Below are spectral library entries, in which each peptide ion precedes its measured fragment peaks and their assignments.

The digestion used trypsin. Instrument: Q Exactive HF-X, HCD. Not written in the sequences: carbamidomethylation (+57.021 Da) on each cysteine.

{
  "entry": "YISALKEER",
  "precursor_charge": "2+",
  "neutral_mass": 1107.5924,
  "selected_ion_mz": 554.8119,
  "peaks": [[101.109,1.9,"K immonium"],[104.055,1.8],[129.104,27.3],[130.088,3.1],[131.083,1.1,"int SA-CO"],[136.078,48.3,"Y immonium"],[147.115,5.1],[159.079,2.4,"int SA"],[175.121,7.4,"y1"],[198.126,2.2],[216.137,2.0],[217.105,1.2],[227.141,1.0],[249.163,85.6,"a2"],[272.164,4.2,"int ISA"],[277.159,18.5,"b2"],[278.158,13.5],[280.153,1.3],[281.158,1.4,"y4++"],[300.913,1.6],[300.954,2.6],[304.166,15.0,"y2"],[331.129,1.6],[337.698,3.9,"y5++"],[346.180,2.4,"b3-H2O"],[364.192,4.8,"b3"],[373.218,4.8,"y6++"],[393.182,1.0],[400.261,1.8],[407.730,1.2,"y7-H2O++"],[416.672,1.9],[416.736,41.0,"y7++"],[418.837,1.1],[433.211,7.8,"y3"],[435.231,3.5,"b4"],[450.208,2.1],[473.279,13.3,"y8++"],[499.333,2.0],[520.321,1.1],[521.249,1.7],[529.310,1.2],[537.290,1.3],[545.301,3.0],[545.801,7.9,"parent-H2O++"],[546.295,3.9,"parent-NH3++"],[561.307,16.7,"y4"],[608.283,4.6],[609.282,5.4],[674.392,15.4,"y5"],[707.349,2.6],[708.353,4.8],[709.348,2.2],[745.433,12.5,"y6"],[805.455,2.5,"b7"],[814.456,1.9,"y7-H2O"],[815.440,3.5,"y7-NH3"],[820.434,1.1],[821.435,3.6],[829.451,2.5],[830.450,6.7],[832.464,100.0,"y7"],[891.470,1.6],[892.479,5.2],[945.555,5.6,"y8"],[961.496,1.7],[978.506,2.2],[979.511,12.8]]
}
Conf.: 99%

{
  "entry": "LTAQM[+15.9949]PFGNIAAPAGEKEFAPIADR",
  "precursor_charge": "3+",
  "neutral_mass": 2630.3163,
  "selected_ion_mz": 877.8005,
  "peaks": [[101.073,11.2,"Q immonium"],[129.104,32.2],[131.120,33.9],[136.078,9.5],[147.115,13.8],[173.131,11.3],[175.122,12.0,"y1"],[187.147,6.4,"a2"],[197.131,9.5,"b2-H2O"],[200.106,8.8],[201.127,8.7],[208.100,5.5],[214.158,8.7],[215.142,14.2,"b2"],[216.101,5.7],[225.127,22.3],[240.137,7.5,"int AAP"],[242.153,100.0],[258.112,6.5,"int AGE"],[258.148,7.4],[268.169,6.6,"b3-H2O"],[275.172,6.2],[276.105,5.1],[278.157,6.5],[282.186,6.2,"int API"],[300.932,4.9],[301.154,5.9,"int TAQ"],[303.207,5.5],[329.186,18.2],[347.144,7.5,"int AQM[+15.9949]"],[355.239,13.6],[409.199,6.6],[414.232,7.8],[442.275,6.6],[448.191,5.0,"int TAQM[+15.9949]"],[458.230,8.1],[497.279,5.4,"b5-CH4SO"],[529.285,4.7,"int PFGNI"],[535.297,6.2],[543.263,5.9,"b5-H2O"],[552.285,6.4],[553.304,13.9],[561.278,11.5,"b5"],[568.132,32.6],[570.129,6.0],[571.326,13.3,"y5"],[605.339,4.4],[642.366,5.9,"y6"],[663.829,5.3],[664.332,5.9],[671.358,5.2],[683.421,5.7],[700.873,18.4,"y13++"],[715.353,4.6],[727.879,5.9,"y14-NH3++"],[728.381,7.1,"y14-NH3++ isotope"],[736.391,7.3,"y14++"],[740.049,5.0],[768.845,5.7],[771.912,7.7,"y15++"],[777.066,5.6],[777.354,10.0],[789.436,6.0,"y7"],[828.450,5.6,"y16++"],[835.919,7.9],[836.419,10.9],[843.411,5.3],[856.465,7.2],[869.349,5.5],[892.461,8.9],[892.961,11.9],[913.986,10.3,"y18++"],[918.483,8.2,"y8"],[930.444,8.2],[973.994,19.2],[974.493,29.0],[987.520,4.9,"y19++"],[1027.528,6.0,"y20-NH3++"],[1030.536,6.8],[1031.038,10.4],[1036.048,74.1,"y20++"],[1077.571,5.3,"y21-CH4SO++"],[1087.557,7.6],[1088.059,12.2],[1109.571,9.6,"y21++"],[1112.474,5.0],[1116.510,9.1],[1138.095,12.9],[1138.586,24.1],[1139.566,7.8],[1183.514,9.7],[1186.623,7.6],[1188.667,4.7],[1194.638,20.5],[1195.128,48.3],[1232.643,5.1,"y11"],[1284.623,5.7],[1296.612,4.5],[1326.653,30.2],[1400.735,19.4,"y13"]]
}
Conf.: 90%

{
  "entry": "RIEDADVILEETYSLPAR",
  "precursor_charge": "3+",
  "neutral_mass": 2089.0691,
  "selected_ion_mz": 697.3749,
  "peaks": [[101.073,6.0],[102.057,17.6,"E immonium"],[107.051,10.0],[120.083,78.8],[129.104,12.7],[130.089,5.9],[136.078,55.2,"Y immonium"],[140.073,6.2],[143.120,7.5],[147.115,15.2],[148.063,7.8],[155.018,5.7],[167.019,6.9],[169.136,13.0],[173.131,6.0,"int SL-CO"],[175.121,22.7,"y1"],[185.095,10.4],[185.168,8.8,"int VI-CO"],[187.147,34.2],[191.120,8.3,"b3-H2O++"],[195.079,5.5],[197.132,8.8],[199.183,7.0,"int IL-CO"],[201.126,8.5,"int SL"],[203.106,8.4,"int ET-CO"],[213.090,15.7,"int ET-H2O"],[213.163,8.2,"int VI"],[215.142,51.1,"int IE-CO"],[221.095,10.1],[227.178,7.7,"int IL"],[228.137,9.4],[231.100,11.4,"int ET"],[233.168,7.2],[237.125,5.7],[243.138,26.5,"int IE"],[244.097,7.1],[249.163,8.9],[258.149,7.2],[259.095,7.9,"int EE"],[277.159,7.6],[284.129,7.6],[313.091,5.6],[324.122,5.8],[326.186,12.9,"y3-NH3"],[328.227,12.1],[332.168,6.7],[342.134,9.9],[343.214,60.8,"y3"],[367.083,7.4],[368.165,18.3],[372.183,7.2,"int LEE"],[400.207,7.4,"b7++"],[456.299,30.2,"y4"],[456.750,17.6,"b8++"],[510.260,5.8],[513.295,13.1,"b9++"],[514.273,8.6,"b4"],[543.333,62.8,"y5"],[550.121,16.3],[575.322,6.8],[588.274,8.2],[596.789,16.0],[604.308,7.0],[616.821,5.8],[651.171,18.0],[674.332,13.5],[679.167,57.9],[700.336,46.6,"b6"],[701.324,51.7],[706.398,49.6,"y6"],[718.347,7.9],[719.335,7.2],[723.868,13.3],[758.834,14.9],[799.405,83.7,"b7"],[805.401,28.7],[807.448,41.3,"y7"],[814.350,16.0],[831.437,7.5],[832.421,6.3],[861.935,5.9],[884.495,9.6,"a8"],[902.471,10.9],[912.491,100.0,"b8"],[918.487,9.1,"y8-H2O"],[925.458,16.3],[936.492,31.2,"y8"],[996.449,11.3],[1008.541,6.6,"b9-NH3"],[1025.578,27.4,"b9"],[1038.546,8.6],[1047.524,10.5,"y9-H2O"],[1065.536,42.7,"y9"],[1154.621,12.3,"b10"],[1160.606,6.1,"y10-H2O"],[1175.535,7.7],[1178.622,22.7,"y10"],[1283.660,6.7,"b11"],[1366.695,7.9,"b12-H2O"],[1401.635,8.8]]
}
Conf.: 99%

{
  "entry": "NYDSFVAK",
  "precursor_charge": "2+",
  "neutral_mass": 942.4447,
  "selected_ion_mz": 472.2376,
  "peaks": [[102.057,10.9],[110.073,9.4],[115.089,100.0],[120.083,17.0,"F immonium"],[129.104,64.8,"y1-H2O"],[130.088,26.7,"y1-NH3"],[136.078,29.3,"Y immonium"],[141.068,11.2],[141.104,8.9],[143.084,68.2],[143.119,5.9],[146.062,4.6],[147.115,39.2,"y1"],[157.136,8.9],[159.079,12.4],[159.094,4.3],[169.100,10.9],[169.136,11.7],[173.095,5.2],[175.121,24.5],[183.152,5.9],[185.131,4.8],[185.168,3.7],[187.074,18.8],[187.111,10.6],[197.131,7.9],[199.183,4.2],[201.090,3.9],[201.126,6.9,"y2-NH3"],[209.131,7.5],[211.147,6.3],[214.122,3.7],[217.085,6.3],[218.153,14.5,"y2"],[226.123,5.0],[227.179,3.7],[229.135,8.8],[233.096,9.2],[233.135,6.1],[234.142,3.6],[235.131,7.4],[244.169,3.9],[245.079,8.2],[250.122,26.6,"a2"],[251.103,8.3],[254.153,6.7],[262.143,8.7],[267.119,3.8],[278.117,4.3,"b2"],[282.150,3.5],[310.181,8.7],[316.118,10.7],[317.223,7.0,"y3"],[326.176,6.9],[332.130,4.6],[350.140,5.6],[387.240,6.8],[402.244,15.0],[403.241,4.4],[413.907,23.8],[414.242,4.6],[416.302,4.9],[438.745,3.7],[442.754,11.1],[451.759,21.3],[452.267,8.1],[455.209,6.9],[462.728,4.4],[463.235,4.0,"parent-H2O++"],[464.294,5.5,"y4"],[496.246,5.3],[509.273,40.6],[520.320,16.3],[531.329,3.7],[536.296,3.9],[544.793,77.0],[551.328,13.5,"y5"],[565.322,3.6],[566.318,5.8],[571.832,6.7],[580.312,20.0],[620.359,6.7],[660.380,16.3],[666.356,20.3,"y6"],[679.358,4.1],[680.364,16.7],[715.462,4.4],[745.470,8.0],[758.438,4.0],[773.470,9.9],[796.450,13.3],[803.437,7.5],[805.436,8.6],[829.420,3.5,"y7"],[839.403,4.8],[842.346,4.2],[871.425,4.1],[902.512,8.8],[914.476,3.9],[942.472,4.7]]
}
Conf.: 99%